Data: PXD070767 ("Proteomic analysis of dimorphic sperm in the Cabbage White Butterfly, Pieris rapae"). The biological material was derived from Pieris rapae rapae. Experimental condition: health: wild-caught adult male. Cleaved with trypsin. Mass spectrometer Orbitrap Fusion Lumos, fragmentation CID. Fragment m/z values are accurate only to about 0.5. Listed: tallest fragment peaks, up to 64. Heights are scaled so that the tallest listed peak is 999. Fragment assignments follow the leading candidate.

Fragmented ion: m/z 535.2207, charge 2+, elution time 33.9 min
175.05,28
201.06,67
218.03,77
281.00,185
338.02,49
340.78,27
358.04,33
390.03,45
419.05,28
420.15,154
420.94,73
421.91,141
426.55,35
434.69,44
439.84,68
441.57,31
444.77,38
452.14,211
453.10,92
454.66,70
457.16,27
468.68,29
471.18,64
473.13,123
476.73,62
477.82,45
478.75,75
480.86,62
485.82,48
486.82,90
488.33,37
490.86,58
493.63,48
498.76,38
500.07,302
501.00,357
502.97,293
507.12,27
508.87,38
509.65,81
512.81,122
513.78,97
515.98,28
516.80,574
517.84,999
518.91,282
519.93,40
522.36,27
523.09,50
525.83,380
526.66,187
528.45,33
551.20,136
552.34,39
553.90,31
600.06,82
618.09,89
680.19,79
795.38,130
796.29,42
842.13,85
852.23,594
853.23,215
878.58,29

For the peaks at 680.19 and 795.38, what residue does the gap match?
Spacing 115.19 -> aspartate (D), residue mass 115.03.

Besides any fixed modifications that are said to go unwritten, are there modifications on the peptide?
Yes. Modification(s): carbamidomethylation on C2.

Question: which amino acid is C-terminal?
R, arginine.

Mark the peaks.
y1 +R 175.05 | y2 +Y 338.02 | y3 +N 452.14 | y4 +V 551.20 | y5 +E 680.19 | y6 +D 795.38 | y7 +G 852.23 | b2 +GC[Carbamidomethyl] 218.03 | b4 +GD 390.03 | b6 +EV 618.09 | b5-H2O 501.00 | b6-H2O 600.06 | p-H2O^2 525.83 | y4 M+1 552.34 | y6 M+1 796.29 | y7 M+1 853.23

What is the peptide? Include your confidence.
GC[Carbamidomethyl]GDEVNYR (almost certain)

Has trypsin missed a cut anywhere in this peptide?
None were missed.

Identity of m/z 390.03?
m/z 390.03: b4, the first 4 residues (GCGD), charge 1+.

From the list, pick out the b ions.
b2, b4 and b6.